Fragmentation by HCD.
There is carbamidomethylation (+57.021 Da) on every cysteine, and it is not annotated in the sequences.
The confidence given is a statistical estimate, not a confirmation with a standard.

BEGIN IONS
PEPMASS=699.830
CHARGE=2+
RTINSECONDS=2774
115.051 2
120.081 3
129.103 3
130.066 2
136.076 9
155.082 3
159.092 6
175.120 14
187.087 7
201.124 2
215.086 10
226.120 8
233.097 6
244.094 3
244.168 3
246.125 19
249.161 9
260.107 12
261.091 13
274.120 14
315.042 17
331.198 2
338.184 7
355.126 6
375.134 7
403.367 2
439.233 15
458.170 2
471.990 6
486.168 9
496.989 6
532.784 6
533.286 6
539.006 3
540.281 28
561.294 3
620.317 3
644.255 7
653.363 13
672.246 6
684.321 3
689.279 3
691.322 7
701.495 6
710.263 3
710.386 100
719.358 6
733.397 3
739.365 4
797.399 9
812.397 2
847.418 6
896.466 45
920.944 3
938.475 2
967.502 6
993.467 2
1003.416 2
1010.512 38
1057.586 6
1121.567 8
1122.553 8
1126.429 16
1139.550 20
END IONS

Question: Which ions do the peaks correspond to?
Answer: 710.39 = y6+, 896.47 = y7+, 1010.51 = y8+, 540.28 = y4+, 1139.55 = y9+, 439.23 = y3+, 175.12 = y1+, 261.09 = int(ME), 653.36 = y5+, 260.11 = b3+, 136.08 = immonium Y, 486.17 = b5-NH3+, 375.13 = int(MEN), 338.18 = y2+, 691.32 = prec-NH3++, 672.25 = b6-NH3+, 233.10 = int(ME-CO), 159.09 = immonium W, 689.28 = b6+, 244.09 = int(EN)

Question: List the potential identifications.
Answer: GAMENWGLTTYR, 99%

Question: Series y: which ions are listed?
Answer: y1, y2, y3, y4, y5, y6, y7, y8 and y9.

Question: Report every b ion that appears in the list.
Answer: b3 and b6.

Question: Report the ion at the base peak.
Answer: What appears at m/z 710.386 is y6+, namely the last 6 residues (GLTTYR), charge 1+.

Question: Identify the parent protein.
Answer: Endoplasmic reticulum aminopeptidase 1 (ERAP1, Q9NZ08), residues 317 to 328.